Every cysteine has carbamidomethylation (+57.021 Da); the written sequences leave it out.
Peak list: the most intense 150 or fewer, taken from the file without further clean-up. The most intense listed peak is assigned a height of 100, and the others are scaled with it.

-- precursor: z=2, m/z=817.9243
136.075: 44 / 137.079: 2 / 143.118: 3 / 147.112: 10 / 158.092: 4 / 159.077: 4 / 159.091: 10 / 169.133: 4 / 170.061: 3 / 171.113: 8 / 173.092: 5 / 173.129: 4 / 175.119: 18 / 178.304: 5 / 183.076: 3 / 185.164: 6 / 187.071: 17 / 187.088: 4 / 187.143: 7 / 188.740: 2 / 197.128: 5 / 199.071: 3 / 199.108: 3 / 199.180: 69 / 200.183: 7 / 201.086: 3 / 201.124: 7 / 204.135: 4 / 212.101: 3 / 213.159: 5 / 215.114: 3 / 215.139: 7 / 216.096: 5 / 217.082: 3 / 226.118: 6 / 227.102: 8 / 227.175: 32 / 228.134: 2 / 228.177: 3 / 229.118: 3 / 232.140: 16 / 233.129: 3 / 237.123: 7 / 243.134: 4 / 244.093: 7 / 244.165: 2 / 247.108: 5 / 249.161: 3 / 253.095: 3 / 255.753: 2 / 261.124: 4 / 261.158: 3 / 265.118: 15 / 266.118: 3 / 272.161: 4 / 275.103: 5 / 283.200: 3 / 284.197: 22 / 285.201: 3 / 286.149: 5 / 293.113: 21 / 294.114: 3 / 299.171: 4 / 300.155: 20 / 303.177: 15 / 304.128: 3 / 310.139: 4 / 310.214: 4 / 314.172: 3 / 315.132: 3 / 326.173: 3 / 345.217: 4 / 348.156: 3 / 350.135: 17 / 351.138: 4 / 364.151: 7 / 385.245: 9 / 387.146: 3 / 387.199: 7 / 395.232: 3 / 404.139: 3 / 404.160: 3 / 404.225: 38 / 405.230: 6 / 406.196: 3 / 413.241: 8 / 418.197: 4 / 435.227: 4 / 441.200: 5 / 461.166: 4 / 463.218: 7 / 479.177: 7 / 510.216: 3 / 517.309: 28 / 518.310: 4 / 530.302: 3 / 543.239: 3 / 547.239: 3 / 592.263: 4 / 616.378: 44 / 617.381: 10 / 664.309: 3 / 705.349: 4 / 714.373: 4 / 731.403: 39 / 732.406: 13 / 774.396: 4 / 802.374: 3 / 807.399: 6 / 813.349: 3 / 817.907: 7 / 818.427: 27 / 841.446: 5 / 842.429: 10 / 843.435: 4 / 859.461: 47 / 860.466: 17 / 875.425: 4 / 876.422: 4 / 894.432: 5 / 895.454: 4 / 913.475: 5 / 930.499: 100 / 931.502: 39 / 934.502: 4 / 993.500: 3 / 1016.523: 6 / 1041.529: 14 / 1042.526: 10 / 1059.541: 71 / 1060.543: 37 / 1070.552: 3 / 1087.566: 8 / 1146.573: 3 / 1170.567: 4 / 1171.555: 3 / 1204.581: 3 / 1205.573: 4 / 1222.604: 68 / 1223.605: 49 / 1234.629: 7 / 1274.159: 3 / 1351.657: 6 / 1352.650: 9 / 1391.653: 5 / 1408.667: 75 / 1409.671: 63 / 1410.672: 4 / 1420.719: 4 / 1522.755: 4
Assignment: LLGEYEAQDVITAGR
Confidence: 0.99
Modifications: none
Molecular formula: C71H115N19O25
Theoretical neutral mass: 1633.8312 Da
Intensity explained: 80%
Observed mass: 1633.834 Da
Fragment matches: immonium Y (136.08), immonium Y iso1 (137.08), internal-LG-CO (143.12), y1-NH3 (158.09), internal-GE-CO (159.08), internal-LG (171.11), internal-TA (173.09), y1 (175.12), internal-EA-H2O (183.08), internal-VI-CO (185.16), internal-GE (187.07), internal-IT-CO (187.14), internal-IT-H2O (197.13), a2 (199.18), a2 iso1 (200.18), internal-EA (201.09), internal-VI (213.16), y2-NH3 (215.11), internal-IT (215.14), internal-QD-CO (216.10), b2 (227.18), b2 iso1 (228.18), y2 (232.14), internal-QD (244.09), internal-EY-CO (265.12), internal-EY-H2O (275.10), b3 (284.20), b3 iso1 (285.20), y3-NH3 (286.15), internal-EY (293.11), internal-EY iso1 (294.11), internal-LGE (300.16), y3 (303.18), internal-AQD (315.13), internal-GEY (350.14), internal-GEY iso1 (351.14), internal-YEA (364.15), a4 (385.25), y4-NH3 (387.20), b4-H2O (395.23), y4 (404.23), y4 iso1 (405.23), b4 (413.24), internal-LGEY (463.22), internal-GEYE (479.18), y5 (517.31), y5 iso1 (518.31), y6 (616.38), y6 iso1 (617.38), b6 (705.35), y7-NH3 (714.37), y7 (731.40), y7 iso1 (732.41), y8-H2O (841.45), y8-NH3 (842.43), y8-NH3 iso1 (843.44), y8 (859.46), y8 iso1 (860.47), y9-NH3 (913.48), y9 (930.50), y9 iso1 (931.50), y10-H2O (1041.53), y10-H2O iso1 (1042.53), y10 (1059.54), y10 iso1 (1060.54), y11-NH3 (1205.57), y11 (1222.60), y11 iso1 (1223.61), y12 (1351.66), y12 iso1 (1352.65), y13-NH3 (1391.65), y13 (1408.67), y13 iso1 (1409.67), y13 iso2 (1410.67)

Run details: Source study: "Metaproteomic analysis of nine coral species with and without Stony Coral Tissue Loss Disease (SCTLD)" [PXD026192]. The sample: organism: Dichocoenia stokesii; material: coral nubbin (tissue with skeleton). The sample was digested using trypsin. Source instrument: Orbitrap Fusion Lumos.